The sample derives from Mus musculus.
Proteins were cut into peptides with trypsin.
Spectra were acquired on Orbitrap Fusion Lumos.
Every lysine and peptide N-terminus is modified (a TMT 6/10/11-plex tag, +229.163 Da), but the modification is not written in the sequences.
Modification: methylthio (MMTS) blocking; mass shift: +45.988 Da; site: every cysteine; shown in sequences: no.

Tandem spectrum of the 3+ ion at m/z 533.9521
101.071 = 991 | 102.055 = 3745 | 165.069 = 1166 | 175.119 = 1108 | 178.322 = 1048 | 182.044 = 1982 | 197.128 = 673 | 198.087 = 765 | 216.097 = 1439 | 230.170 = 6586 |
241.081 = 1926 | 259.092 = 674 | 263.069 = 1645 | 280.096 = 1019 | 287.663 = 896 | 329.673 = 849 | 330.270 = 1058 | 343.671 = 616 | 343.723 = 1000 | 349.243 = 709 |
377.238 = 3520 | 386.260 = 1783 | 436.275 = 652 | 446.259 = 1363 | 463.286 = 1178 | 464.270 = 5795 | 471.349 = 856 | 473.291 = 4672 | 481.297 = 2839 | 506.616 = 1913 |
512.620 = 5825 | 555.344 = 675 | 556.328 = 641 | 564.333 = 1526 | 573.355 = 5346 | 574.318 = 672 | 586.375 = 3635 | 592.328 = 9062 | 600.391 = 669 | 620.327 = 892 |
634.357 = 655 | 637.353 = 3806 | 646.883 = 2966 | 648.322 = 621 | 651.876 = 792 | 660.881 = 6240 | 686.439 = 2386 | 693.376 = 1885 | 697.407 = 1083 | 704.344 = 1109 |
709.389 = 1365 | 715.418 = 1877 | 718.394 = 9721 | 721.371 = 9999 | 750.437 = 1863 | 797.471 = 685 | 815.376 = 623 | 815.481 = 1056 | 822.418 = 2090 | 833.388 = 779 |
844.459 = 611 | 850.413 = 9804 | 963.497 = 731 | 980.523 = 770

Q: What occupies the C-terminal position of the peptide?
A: Methionine [M].

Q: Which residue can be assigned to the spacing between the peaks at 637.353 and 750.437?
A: With a residue mass of 113.084, leucine or isoleucine (L/I) matches the gap of 113.084.

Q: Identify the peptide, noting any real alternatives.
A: FSQEEIKNM(+15.99) (99%)

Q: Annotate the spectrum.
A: 721.371 b4 | 850.413 b5 | 592.328 b3 | 230.170 cleaved tag | 660.881 b7++ | 512.620 prec-CH4SO+++ | 464.270 b2 | 573.355 y3-CH4SO | 637.353 y3 | 102.055 Imm-E | 377.238 b1 | 686.439 y4-CH4SO | 822.418 a5 | 241.081 internal EE-H2O | 693.376 a4 | 750.437 y4 | 263.069 y2-NH3 | 564.333 a3 | 216.097 y2-CH4SO | 709.389 b8-NH3++ | 446.259 b2-H2O | 704.344 b4-NH3 | 815.481 y5-CH4SO | 280.096 y2 | 101.071 Imm-Q | 620.327 y3-NH3 | 471.349 internal IK | 651.876 b7-H2O++ | 833.388 b5-NH3 | 963.497 b6 | 349.243 a1 | 259.092 internal EE | 574.318 b3-H2O | 600.391 internal EIK | 436.275 a2

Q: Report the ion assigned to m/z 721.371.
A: The m/z 721.371 peak is b4, meaning the first 4 residues (FSQE), charge 1+.

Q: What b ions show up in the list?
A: b1, b2, b3, b4, b5, b6 and b7.

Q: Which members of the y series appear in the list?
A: y2, y3 and y4.

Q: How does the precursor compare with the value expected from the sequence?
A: Theoretical m/z = 533.9533, thus error = -2.2 ppm.